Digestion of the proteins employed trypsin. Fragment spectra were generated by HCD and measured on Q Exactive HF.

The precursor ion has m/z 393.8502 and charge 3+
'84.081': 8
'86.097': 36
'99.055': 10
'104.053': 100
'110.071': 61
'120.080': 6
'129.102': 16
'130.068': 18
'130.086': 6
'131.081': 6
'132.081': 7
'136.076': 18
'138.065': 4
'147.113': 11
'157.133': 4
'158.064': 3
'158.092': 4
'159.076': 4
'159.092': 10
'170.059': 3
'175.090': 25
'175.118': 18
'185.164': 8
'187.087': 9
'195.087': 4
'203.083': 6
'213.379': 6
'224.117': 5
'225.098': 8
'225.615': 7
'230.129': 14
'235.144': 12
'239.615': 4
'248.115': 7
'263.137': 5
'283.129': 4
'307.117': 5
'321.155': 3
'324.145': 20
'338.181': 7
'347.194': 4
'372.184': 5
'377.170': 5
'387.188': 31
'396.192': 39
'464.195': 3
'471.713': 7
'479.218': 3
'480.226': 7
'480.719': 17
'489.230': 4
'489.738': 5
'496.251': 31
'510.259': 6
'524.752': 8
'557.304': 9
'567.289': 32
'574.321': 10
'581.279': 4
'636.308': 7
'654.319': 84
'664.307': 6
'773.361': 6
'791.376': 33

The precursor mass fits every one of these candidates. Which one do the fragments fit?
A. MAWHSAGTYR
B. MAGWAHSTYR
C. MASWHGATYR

Select A (MAWHSAGTYR). Matched b and y ions stand at 10 for A, 5 for B and 7 for C.

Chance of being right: 99%
Annotation:
- 175.12: y1
- 338.18: y2
- 496.25: y4
- 567.29: y5
- 654.32: y6
- 791.38: y7
- 396.19: y7++
- 489.23: y8++
- 524.75: y9++
- 203.08: b2
- 158.09: y1-NH3
- 321.16: y2-NH3
- 479.22: y4-NH3
- 636.31: y6-H2O
- 773.36: y7-H2O
- 387.19: y7-H2O++
- 480.23: y8-H2O++
- 480.72: y8-NH3++
- 175.09: a2
- 131.08: int(SA-CO)
- 159.08: int(SA)
- 225.10: int(HS)
- 324.15: int(WH)
- 104.05: imm. M
- 110.07: imm. H
- 136.08: imm. Y
- 159.09: imm. W